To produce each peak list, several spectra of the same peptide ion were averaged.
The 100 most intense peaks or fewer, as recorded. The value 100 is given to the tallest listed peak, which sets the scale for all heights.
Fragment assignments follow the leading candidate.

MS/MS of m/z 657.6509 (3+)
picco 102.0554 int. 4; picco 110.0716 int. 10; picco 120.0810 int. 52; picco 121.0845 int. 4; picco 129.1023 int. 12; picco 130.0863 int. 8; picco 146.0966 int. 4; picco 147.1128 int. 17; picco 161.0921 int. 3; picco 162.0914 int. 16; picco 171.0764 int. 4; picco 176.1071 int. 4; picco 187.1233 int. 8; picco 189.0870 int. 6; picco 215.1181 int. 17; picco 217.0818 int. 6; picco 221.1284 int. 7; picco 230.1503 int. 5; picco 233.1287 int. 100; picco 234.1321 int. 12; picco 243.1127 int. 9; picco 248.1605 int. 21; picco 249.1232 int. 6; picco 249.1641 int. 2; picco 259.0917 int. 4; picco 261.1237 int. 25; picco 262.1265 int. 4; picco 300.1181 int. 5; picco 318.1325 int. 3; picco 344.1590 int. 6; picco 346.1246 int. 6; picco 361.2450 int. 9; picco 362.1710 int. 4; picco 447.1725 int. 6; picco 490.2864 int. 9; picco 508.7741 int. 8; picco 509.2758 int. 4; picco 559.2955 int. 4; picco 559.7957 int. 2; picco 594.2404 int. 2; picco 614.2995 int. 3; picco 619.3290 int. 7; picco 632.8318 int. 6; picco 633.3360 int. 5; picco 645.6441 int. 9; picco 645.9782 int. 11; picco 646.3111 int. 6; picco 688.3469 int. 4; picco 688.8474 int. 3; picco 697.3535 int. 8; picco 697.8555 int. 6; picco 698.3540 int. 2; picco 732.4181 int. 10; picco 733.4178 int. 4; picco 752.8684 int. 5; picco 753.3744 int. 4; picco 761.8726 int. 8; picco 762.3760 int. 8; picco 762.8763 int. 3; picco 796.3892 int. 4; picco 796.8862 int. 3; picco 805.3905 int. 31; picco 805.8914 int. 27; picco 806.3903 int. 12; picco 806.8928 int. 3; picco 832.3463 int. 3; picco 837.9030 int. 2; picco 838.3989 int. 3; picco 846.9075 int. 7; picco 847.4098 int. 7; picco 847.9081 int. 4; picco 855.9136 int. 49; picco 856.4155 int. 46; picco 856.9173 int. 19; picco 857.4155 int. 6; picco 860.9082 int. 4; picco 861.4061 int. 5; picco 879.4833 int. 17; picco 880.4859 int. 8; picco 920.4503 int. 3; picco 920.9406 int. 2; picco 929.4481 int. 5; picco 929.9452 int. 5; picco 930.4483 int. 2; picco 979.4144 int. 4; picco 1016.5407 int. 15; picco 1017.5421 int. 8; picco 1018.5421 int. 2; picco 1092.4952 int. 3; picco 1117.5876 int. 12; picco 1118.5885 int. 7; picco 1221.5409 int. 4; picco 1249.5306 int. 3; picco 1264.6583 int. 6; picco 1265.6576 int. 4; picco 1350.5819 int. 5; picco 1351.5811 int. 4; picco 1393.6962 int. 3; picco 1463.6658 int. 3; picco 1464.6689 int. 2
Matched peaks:
- 147.1128: y1
- 248.1605: y2
- 361.2450: y3
- 490.2864: y4
- 619.3290: y5
- 732.4181: y6
- 879.4833: y7
- 1016.5407: y8
- 508.7741: y8(2+)
- 1117.5876: y9
- 559.2955: y9(2+)
- 1264.6583: y10
- 632.8318: y10(2+)
- 1393.6962: y11
- 697.3535: y11(2+)
- 761.8726: y12(2+)
- 805.3905: y13(2+)
- 855.9136: y14(2+)
- 929.4481: y15(2+)
- 261.1237: b2
- 362.1710: b3
- 129.1023: y1-18
- 130.0863: y1-17
- 230.1503: y2-18
- 688.3469: y11-18(2+)
- 752.8684: y12-18(2+)
- 796.3892: y13-18(2+)
- 846.9075: y14-18(2+)
- 920.4503: y15-18(2+)
- 920.9406: y15-17(2+)
- 243.1127: b2-18
- 344.1590: b3-18
- 233.1287: a2
- 161.0921: internal-TS-28
- 171.0764: internal-TS-18
- 189.0870: internal-TS
- 217.0818: internal-SE
- 221.1284: internal-FT-28
- 249.1232: internal-FT
- 259.0917: internal-EE
- 300.1181: internal-TSE-18
- 318.1325: internal-TSE
- 346.1246: internal-SEE
- 447.1725: internal-TSEE
- 102.0554: immonium E
- 110.0716: immonium H
- 120.0810: immonium F
- 121.0845: immonium F iso1
- 234.1321: a2 iso1
- 249.1641: y2 iso1
- 262.1265: b2 iso1
- 509.2758: y8(2+) iso1
- 559.7957: y9(2+) iso1
- 633.3360: y10(2+) iso1
- 688.8474: y11-18(2+) iso1
- 697.8555: y11(2+) iso1
- 698.3540: y11(2+) iso2
- 733.4178: y6 iso1
- 753.3744: y12-18(2+) iso1
- 762.3760: y12(2+) iso1
- 762.8763: y12(2+) iso2
- 796.8862: y13-18(2+) iso1
- 805.8914: y13(2+) iso1
- 806.3903: y13(2+) iso2
- 806.8928: y13(2+) iso3
- 847.4098: y14-18(2+) iso1
- 847.9081: y14-18(2+) iso2
- 856.4155: y14(2+) iso1
- 856.9173: y14(2+) iso2
- 857.4155: y14(2+) iso3
- 880.4859: y7 iso1
- 929.9452: y15(2+) iso1
- 930.4483: y15(2+) iso2
- 1017.5421: y8 iso1
- 1018.5421: y8 iso2
- 1118.5885: y9 iso1
- 1265.6576: y10 iso1
Peptide call: [Acetyl]-AFTSEEFTHFLEELTK
Confidence: 99%
PTMs: acetylation on the N-terminus
Monoisotopic mass: 1969.9309 Da
Matched intensity: 86%
Order not fixed by the main ion series: none

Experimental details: Sample source (organism): Escherichia coli. Acquired with HCD fragmentation.